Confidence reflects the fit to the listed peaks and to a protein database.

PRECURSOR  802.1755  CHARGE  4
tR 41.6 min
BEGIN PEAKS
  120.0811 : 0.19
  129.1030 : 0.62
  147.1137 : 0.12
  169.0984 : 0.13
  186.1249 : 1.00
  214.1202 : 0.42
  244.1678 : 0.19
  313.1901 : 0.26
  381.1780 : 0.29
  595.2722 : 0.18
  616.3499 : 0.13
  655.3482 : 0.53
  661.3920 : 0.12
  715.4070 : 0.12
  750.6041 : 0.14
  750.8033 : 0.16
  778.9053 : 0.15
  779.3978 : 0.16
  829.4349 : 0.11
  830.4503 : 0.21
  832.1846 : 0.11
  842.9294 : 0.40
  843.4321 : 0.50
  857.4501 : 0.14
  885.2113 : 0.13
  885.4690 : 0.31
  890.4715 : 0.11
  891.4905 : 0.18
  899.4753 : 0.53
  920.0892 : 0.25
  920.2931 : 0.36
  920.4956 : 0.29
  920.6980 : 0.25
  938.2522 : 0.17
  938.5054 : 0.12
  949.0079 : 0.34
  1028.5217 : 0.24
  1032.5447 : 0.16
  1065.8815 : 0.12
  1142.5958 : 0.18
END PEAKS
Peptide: MLLFAHGFNIHFQQIVPPADVDVAMVAPK - fairly high, 90%
Modifications: none
Mass error: +3.5 ppm
Share of listed intensity explained: 44%
Backbone bonds with an ion: 8 of 28
Precursor neutral mass: 3204.673 Da
Order not fixed by the main ion series: M1-Q13, P17-V21, D22-V23, A24-A27
Matched peaks:
ion	m/z
y1	147.1137
y2	244.1678
y6	616.3499
y8	830.4503
y13^2	655.3482
b13^2	778.9053
b14^2	842.9294
b15^2	899.4753
b16^2	949.0079
y1-H2O	129.1030
b15-H2O^2	890.4715
int PPAD	381.1780
int PPADVD	595.2722
imm(F)	120.0811
b14^2 13C	843.4321

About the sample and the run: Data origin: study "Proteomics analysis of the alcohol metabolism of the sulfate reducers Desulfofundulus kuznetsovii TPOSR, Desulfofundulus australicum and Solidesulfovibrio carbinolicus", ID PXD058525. The digest was prepared with trypsin. Acquisition: HCD on Orbitrap Exploris 480.